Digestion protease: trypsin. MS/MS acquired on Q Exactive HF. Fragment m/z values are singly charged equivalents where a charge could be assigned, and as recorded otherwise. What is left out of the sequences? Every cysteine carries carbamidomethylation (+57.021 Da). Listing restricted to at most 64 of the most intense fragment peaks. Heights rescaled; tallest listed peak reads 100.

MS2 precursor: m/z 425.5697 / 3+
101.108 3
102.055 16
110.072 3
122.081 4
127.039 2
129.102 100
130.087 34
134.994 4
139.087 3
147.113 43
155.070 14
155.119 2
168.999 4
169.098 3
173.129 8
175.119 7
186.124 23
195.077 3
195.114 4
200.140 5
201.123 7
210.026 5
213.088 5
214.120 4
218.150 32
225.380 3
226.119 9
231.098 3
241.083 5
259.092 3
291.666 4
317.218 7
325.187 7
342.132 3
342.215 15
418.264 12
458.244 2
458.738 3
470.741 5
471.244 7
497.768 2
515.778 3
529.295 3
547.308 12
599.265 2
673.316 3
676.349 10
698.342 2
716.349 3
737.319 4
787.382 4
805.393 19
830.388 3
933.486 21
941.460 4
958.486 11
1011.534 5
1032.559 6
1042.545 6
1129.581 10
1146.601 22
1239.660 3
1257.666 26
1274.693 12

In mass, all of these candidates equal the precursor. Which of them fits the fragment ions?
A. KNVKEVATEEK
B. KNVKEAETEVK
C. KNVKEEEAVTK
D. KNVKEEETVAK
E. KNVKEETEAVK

D, peptide KNVKEEETVAK. Ion types: b and y; matched: 7 for A, 7 for B, 9 for C, 12 for D and 10 for E.

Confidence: almost certain, 99%
Annotation:
* 129.102 = y1-H2O
* 147.113 = y1
* 130.087 = y1-NH3
* 218.150 = y2
* 186.124 = internal NV-CO
* 1146.601 = y10
* 933.486 = y8
* 805.393 = y7
* 102.055 = Imm-E
* 342.215 = b3
* 1274.693 = p
* 547.308 = y5
* 418.264 = y4
* 958.486 = b8
* 1129.581 = y10-NH3
* 676.349 = y6
* 226.119 = b2-NH3
* 201.123 = y2-NH3
* 325.187 = b3-NH3
* 317.218 = y3
* 1032.559 = y9
* 241.083 = internal EE-H2O
* 200.140 = y2-H2O
* 213.088 = internal ET-H2O
* 470.741 = b8-H2O²⁺
* 941.460 = b8-NH3
* 787.382 = y7-H2O
* 214.120 = internal NV
* 291.666 = b5-NH3²⁺
* 101.108 = a1
* 529.295 = y5-H2O
* 231.098 = internal ET
* 458.738 = y8-NH3²⁺
* 259.092 = internal EE
* 458.244 = y8-H2O²⁺